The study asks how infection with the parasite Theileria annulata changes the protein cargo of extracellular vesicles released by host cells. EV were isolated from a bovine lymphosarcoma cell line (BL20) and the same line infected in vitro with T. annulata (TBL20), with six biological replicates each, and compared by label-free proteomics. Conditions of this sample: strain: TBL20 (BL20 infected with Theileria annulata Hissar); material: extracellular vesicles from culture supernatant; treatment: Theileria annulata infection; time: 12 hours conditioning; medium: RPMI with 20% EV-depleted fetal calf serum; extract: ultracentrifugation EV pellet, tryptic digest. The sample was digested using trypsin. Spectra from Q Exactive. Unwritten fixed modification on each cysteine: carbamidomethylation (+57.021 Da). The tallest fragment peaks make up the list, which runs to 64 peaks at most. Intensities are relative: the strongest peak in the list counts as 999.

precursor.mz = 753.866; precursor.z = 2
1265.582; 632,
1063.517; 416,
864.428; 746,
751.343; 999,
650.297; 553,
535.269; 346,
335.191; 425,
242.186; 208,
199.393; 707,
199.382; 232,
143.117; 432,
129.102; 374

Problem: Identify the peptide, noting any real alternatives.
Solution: {"AGISDAQLTDAETSK": "99%"}

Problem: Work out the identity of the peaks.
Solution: y3 = 335.191, y5 = 535.269, y6 = 650.297, y7 = 751.343, y8 = 864.428, y10 = 1063.517, y12 = 1265.582, y1-H2O = 129.102